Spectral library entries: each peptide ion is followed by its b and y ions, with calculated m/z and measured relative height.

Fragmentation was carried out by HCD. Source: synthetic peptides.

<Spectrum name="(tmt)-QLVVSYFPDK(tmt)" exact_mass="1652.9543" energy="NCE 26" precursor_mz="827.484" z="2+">
<mz>358.229 376.276 471.313 491.303 570.381 588.355 669.450 735.424 756.482 898.487 919.545 985.519 1066.613 1084.588 1183.656 1278.693 1296.740</mz>
<intensity>0.43 1.00 0.49 0.02 0.79 0.82 0.62 0.39 0.25 0.22 0.20 0.52 0.45 0.48 0.25 0.39 0.22</intensity>
<assignment>"b1" "y1" "b2" "y2" "b3" "y3" "b4" "y4" "b5" "y5" "b6" "y6" "b7" "y7" "y8" "b9" "y9"</assignment>
</Spectrum>

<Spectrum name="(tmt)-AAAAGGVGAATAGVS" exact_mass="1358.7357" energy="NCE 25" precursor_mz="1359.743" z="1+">
<mz>301.207 372.244 443.282 505.262 514.319 571.340 628.362 633.320 727.430 732.389 784.451 789.410 846.432 855.489 917.469 926.526 988.506 1027.573 1059.543 1098.610 1155.632 1254.700</mz>
<intensity>0.09 0.10 0.19 0.02 0.29 0.16 0.18 0.03 0.80 0.02 0.20 0.04 0.07 0.54 0.04 0.67 0.04 0.49 0.06 0.59 0.29 1.00</intensity>
<assignment>"b1" "b2" "b3" "y6" "b4" "b5" "b6" "y8" "b7" "y9" "b8" "y10" "y11" "b9" "y12" "b10" "y13" "b11" "y14" "b12" "b13" "b14"</assignment>
</Spectrum>

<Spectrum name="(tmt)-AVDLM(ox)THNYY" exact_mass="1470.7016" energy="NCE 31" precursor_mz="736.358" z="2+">
<mz>182.081 301.207 345.145 400.276 459.187 507.268 515.303 564.289 596.246 628.387 645.821 697.294 775.422 876.470 957.413 1013.529</mz>
<intensity>0.01 0.08 0.04 0.08 0.03 0.30 0.65 1.00 0.13 0.45 0.31 0.04 0.37 0.37 0.02 0.05</intensity>
<assignment>"y1" "b1" "y2" "b2" "y3" "b7^2" "b3" "b8^2" "y4" "b4" "b9^2" "y5" "b5" "b6" "y7" "b7"</assignment>
</Spectrum>

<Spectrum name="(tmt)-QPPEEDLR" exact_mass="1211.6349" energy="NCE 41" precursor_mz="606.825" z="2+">
<mz>175.119 288.203 358.229 379.688 403.230 428.214 455.282 532.273 661.315 681.377 758.368 810.419 855.421 925.446</mz>
<intensity>0.23 1.00 0.46 0.02 0.04 0.02 0.04 0.04 0.02 0.03 0.07 0.02 0.27 0.11</intensity>
<assignment>"y1" "y2" "b1" "y6^2" "y3" "y7^2" "b2" "y4" "y5" "b4" "y6" "b5" "y7" "b6"</assignment>
</Spectrum>

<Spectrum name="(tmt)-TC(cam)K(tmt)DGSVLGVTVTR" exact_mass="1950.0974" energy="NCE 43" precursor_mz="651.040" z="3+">
<mz>175.119 276.167 331.218 375.235 424.757 476.283 482.270 491.249 510.781 554.297 575.351 603.831 632.373 660.373 688.884 730.935 738.418 745.457 788.942 810.951 844.525 889.000 931.557 988.579 1020.555 1103.605 1107.587</mz>
<intensity>1.00 0.16 0.22 0.10 0.07 0.15 0.67 0.09 0.16 0.78 0.06 0.62 0.32 0.36 0.85 0.04 0.15 0.23 0.04 0.07 0.09 0.06 0.05 0.53 0.02 0.09 0.03</intensity>
<assignment>"y1" "y2" "b1" "y3" "b3^2" "y4" "b4^2" "b2" "b5^2" "b6^2" "y5" "b7^2" "y6" "b8^2" "b9^2" "y12^2" "b10^2" "y7" "b11^2" "y13^2" "y8" "b13^2" "y9" "y10" "b5" "y11" "b6"</assignment>
</Spectrum>

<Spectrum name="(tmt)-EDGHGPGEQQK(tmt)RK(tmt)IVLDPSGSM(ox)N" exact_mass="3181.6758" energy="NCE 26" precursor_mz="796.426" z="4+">
<mz>133.061 280.096 334.664 367.128 424.150 474.240 608.234 668.320 725.342 725.749 781.432 783.120 820.815 839.128 859.157 903.822 920.518 939.526 968.536 1017.548</mz>
<intensity>0.05 0.06 0.01 0.02 0.01 0.06 0.43 0.02 0.01 0.02 0.02 0.01 0.06 0.03 1.00 0.03 0.03 0.04 0.05 0.04</intensity>
<assignment>"y1" "y2" "b4^2" "y3" "y4" "b2" "y6" "b4" "b5" "y15^3" "y12^2" "b15^3" "b16^3" "y19^3" "b17^3" "y21^3" "b19^3" "b20^3" "b21^3" "b22^3"</assignment>
</Spectrum>

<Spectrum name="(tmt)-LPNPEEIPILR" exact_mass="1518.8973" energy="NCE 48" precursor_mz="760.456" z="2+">
<mz>175.119 288.203 306.216 343.254 401.287 440.307 498.340 554.350 611.424 740.466 780.445 869.509 909.488 966.562 1022.572 1080.605 1177.658</mz>
<intensity>0.96 0.18 0.02 1.00 0.03 0.06 0.72 0.56 0.42 0.20 0.09 0.06 0.18 0.23 0.02 0.04 0.23</intensity>
<assignment>"y1" "y2" "y5^2" "b1" "y3" "b2" "y4" "b3" "y5" "y6" "b5" "y7" "b6" "y8" "b7" "y9" "y10"</assignment>
</Spectrum>